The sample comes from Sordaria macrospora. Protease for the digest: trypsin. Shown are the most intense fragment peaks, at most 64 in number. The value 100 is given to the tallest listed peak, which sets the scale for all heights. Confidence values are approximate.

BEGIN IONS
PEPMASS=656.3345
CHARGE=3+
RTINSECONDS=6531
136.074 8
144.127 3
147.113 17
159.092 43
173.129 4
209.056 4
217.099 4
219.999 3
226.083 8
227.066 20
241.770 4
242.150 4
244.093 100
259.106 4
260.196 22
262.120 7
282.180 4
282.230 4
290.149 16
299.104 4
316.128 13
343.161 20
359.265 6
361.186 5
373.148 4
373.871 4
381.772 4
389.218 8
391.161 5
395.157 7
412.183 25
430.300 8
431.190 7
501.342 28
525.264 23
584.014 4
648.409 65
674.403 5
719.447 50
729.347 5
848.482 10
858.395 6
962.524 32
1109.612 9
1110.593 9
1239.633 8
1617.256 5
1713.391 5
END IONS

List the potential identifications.
DQVSIWEFNEAFAAVIK
Confidence: 99%
Runners-up: none found

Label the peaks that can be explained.
244.093 (b2); 648.409 (y6); 719.447 (y7); 159.092 (W immonium); 962.524 (y9); 501.342 (y5); 412.183 (b4-H2O); 525.264 (b5-H2O); 260.196 (y2); 343.161 (b3); 227.066 (b2-NH3); 147.113 (y1); 290.149 (internal-AFA); 316.128 (internal-WE); 848.482 (y8); 1109.612 (y10); 430.300 (y4); 389.218 (internal-FAAV); 226.083 (b2-H2O); 262.120 (internal-FN); 359.265 (y3); 858.395 (b7); 361.186 (internal-AFAA); 729.347 (b6); 391.161 (internal-EFN); 373.148 (internal-EFN-H2O); 242.150 (internal-AAV)